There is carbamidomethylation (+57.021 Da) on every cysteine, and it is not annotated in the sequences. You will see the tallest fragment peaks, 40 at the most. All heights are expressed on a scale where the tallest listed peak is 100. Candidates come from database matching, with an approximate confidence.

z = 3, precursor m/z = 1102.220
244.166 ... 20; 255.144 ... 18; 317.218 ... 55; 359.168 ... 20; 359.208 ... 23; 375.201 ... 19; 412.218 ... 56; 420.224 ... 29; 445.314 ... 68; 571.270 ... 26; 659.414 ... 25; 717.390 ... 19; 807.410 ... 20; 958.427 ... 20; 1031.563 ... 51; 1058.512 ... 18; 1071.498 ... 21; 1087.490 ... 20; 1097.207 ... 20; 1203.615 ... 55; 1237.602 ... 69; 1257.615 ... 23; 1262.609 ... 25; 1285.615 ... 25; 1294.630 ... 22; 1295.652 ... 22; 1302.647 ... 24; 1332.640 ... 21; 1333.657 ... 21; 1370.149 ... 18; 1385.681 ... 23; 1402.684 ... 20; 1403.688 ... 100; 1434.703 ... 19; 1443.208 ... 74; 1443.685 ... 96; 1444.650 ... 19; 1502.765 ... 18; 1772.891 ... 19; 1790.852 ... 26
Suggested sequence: [Carbamyl]-KTFPTVNPSTGEVICQVAEGDKEDVDKAVK
ID confidence: highly likely, 90%
Alternatives: none
Modifications: carbamylation on the N-terminus; Monoisotopic mass: 3303.6293 Da; Intensity explained: 64%; Cleavages seen: 11 of 29; Protein: Aldehyde dehydrogenase, mitochondrial (ALDH2, P05091); Protein positions: 52-81; Taxon: Homo sapiens; Measured neutral mass: 3303.638 Da
Fragment annotation:
m/z 255.144: b2-H2O
m/z 317.218: y3
m/z 412.218: int PTVN
m/z 420.224: b3
m/z 445.314: y4
m/z 571.270: int PSTGEV
m/z 659.414: y6
m/z 717.390: b6
m/z 807.410: y15-NH3++
m/z 1031.563: y9
m/z 1071.498: b20-NH3++
m/z 1203.615: y11
m/z 1237.602: y23++
m/z 1285.615: b12-NH3
m/z 1294.630: y24++
m/z 1385.681: y13-H2O
m/z 1403.688: y13
m/z 1434.703: y27-NH3++
m/z 1443.208: y27++
m/z 1502.765: y14
m/z 1790.852: y16

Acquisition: The specimen is from Homo sapiens. Sample details: material: lung tissue; clinical group: lung squamous cell carcinoma tumor; method: label-free LC-MS/MS, Q Exactive, basic reversed-phase fractionation; fraction: bRPLC fraction 01. Digestion was done with trypsin. The fragmentation method was HCD.